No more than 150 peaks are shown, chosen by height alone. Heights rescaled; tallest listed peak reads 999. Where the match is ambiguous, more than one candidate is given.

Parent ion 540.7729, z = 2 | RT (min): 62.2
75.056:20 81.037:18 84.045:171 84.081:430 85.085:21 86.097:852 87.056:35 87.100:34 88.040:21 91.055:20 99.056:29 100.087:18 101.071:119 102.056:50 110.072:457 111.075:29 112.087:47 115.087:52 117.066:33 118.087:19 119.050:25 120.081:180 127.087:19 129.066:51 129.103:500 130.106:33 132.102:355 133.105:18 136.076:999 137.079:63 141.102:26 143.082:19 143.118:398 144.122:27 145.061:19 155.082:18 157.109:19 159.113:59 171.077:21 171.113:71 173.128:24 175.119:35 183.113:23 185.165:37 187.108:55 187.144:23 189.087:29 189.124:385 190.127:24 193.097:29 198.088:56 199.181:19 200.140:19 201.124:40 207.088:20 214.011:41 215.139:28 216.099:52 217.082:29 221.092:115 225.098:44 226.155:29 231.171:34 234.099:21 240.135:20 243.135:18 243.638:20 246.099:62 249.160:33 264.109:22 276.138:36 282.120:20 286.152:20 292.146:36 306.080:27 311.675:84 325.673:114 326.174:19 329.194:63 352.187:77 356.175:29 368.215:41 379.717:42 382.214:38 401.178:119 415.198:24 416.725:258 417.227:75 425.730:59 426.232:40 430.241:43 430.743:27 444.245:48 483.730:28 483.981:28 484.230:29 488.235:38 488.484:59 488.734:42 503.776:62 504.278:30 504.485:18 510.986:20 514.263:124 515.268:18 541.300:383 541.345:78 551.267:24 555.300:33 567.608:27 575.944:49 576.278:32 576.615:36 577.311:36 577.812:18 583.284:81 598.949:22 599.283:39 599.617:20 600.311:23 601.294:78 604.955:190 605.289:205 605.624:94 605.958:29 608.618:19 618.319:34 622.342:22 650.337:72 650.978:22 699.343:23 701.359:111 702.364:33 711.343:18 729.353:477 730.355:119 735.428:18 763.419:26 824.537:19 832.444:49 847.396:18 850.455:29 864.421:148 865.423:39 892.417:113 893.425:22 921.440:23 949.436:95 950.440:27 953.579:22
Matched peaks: E-H2O immonium 84.045, L/I immonium 86.097, L/I immonium iso1 87.100, D immonium 88.040, Q immonium 101.071, E immonium 102.056, R-NH3 immonium 112.087, y1 132.102, y1 iso1 133.105, Y immonium 136.076, Y immonium iso1 137.079, y2-H2O 171.113, y2 189.124, y2 iso1 190.127, b2 286.152, b5-H2O^2 292.146, y3 352.187, b6-H2O^2 356.175, b3 401.178, b4 514.263, b4 iso1 515.268, b5-H2O 583.284, b5 601.294, a6 701.359, a6 iso1 702.364, b6-H2O 711.343, b6 729.353, b6 iso1 730.355, a7 864.421, a7 iso1 865.423, b7 892.417, b7 iso1 893.425, a8 921.440, b8 949.436, b8 iso1 950.440
Sequence: REDISQYGI (confident)
Mods: none
Chemical formula: C46H73N13O17
Calculated monoisotopic mass: 1079.5247 Da
Intensity explained: 43%
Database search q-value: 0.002
From protein: Centriolar satellite-associated tubulin polyglutamylase complex regulator 1 (CSTPP1, Q9H6J7)
Measured neutral mass: 1079.531 Da

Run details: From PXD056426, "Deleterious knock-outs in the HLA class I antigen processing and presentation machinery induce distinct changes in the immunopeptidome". Organism of origin: Homo sapiens. Experimental condition: strain: HAP1; material: cultured cells; extract: HLA class I immunopeptides (W6/32 immunoprecipitation). These peptides were analyzed without prior protease digestion. Measured on Q Exactive HF (HCD).